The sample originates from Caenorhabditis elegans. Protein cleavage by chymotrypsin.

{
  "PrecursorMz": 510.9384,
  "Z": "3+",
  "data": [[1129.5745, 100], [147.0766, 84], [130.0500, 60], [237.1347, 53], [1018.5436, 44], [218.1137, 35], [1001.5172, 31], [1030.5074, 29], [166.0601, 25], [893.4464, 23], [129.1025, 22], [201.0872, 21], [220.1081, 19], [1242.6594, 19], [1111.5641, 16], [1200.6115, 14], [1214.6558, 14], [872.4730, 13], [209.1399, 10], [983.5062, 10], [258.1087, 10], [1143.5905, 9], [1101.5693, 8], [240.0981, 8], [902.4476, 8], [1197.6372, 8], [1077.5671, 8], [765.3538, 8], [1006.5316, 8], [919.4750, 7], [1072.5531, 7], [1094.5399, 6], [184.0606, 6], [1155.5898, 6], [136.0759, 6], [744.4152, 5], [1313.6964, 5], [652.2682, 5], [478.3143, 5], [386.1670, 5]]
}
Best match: VHKLHEQEQIAAQ
Confidence: 99%
Formula: C66H107N21O21
Theoretical neutral mass: 1529.7950 Da
Error: -1.1 ppm
Cleavages seen: 9 of 12
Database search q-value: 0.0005
Source protein: Small ribosomal subunit protein mS31 (mrps-31, Q09261)
Species: Caenorhabditis elegans
Precursor neutral mass: 1529.793 Da
Cleavage: one end was not made by the enzyme
Stretches of unproven order: V1-H2, K3-L4, H5-E6
Ion assignments: 130.0500 [y(1)-NH3], 147.0766 [y(1)], 201.0872 [y(2)-NH3], 209.1399 [a(2)], 218.1137 [y(2)], 237.1347 [b(2)], 240.0981 [int. EQ-H2O], 258.1087 [int. EQ], 386.1670 [int. QEQ], 478.3143 [b(4)], 744.4152 [b(6)], 872.4730 [b(7)], 983.5062 [b(8)-H2O], 1001.5172 [b(8)], 1111.5641 [b(9)-H2O], 1129.5745 [b(9)], 1242.6594 [b(10)], 1313.6964 [b(11)]